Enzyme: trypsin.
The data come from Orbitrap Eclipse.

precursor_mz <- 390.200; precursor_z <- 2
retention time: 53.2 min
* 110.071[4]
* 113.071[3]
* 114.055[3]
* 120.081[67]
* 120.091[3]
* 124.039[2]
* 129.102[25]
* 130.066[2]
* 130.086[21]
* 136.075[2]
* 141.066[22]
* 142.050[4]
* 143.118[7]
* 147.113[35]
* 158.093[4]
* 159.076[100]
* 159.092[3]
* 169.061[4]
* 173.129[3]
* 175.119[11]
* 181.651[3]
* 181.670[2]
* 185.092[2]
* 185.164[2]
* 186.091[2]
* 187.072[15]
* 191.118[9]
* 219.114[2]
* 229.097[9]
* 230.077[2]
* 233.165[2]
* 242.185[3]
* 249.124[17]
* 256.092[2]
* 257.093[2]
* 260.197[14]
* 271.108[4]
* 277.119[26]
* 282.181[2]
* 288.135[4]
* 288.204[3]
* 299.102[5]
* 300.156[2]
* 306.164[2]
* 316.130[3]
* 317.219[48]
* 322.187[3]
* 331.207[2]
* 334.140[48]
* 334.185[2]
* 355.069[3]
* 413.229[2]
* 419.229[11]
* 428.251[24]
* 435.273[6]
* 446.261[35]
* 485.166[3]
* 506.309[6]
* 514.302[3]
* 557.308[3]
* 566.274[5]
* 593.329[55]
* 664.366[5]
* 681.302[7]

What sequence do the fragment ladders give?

Precursor m/z 390.200 at 2+ works out to 778.385 Da neutral mass.

y ions read from the C-terminal end; the starting point is water plus a proton (19.018):
y1 147.113: +128.095 = K
y2 260.197: +113.084 = L/I
y3 317.219: +57.022 = G
y4 446.261: +129.042 = E
y5 593.329: +147.068 = F
y6 664.366: +71.037 = A
Between the last y ion and the whole peptide (MH+): 115.03 = D

From the N-terminus, the b series, with one proton (1.007) as its origin:
b? 187.072: +186.065 = perhaps W, or A + D, or E + G (order unknown)
b? 334.140: +147.068 = F

The matching sequence is DAFEGLK, which has a calculated mass of 778.386 Da. These steps cannot tell L from I.

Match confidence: 0.99
Ions assigned:
147.113 y1
260.197 y2
317.219 y3
446.261 y4
593.329 y5
664.366 y6
187.072 b2
334.140 b3
129.102 y1-H2O
130.086 y1-NH3
242.185 y2-H2O
428.251 y4-H2O
169.061 b2-H2O
316.130 b3-H2O
159.076 a2
191.118 int(AF-CO)
219.114 int(AF)
249.124 int(FE-CO)
277.119 int(FE)
300.156 int(EGL)
120.081 imm. F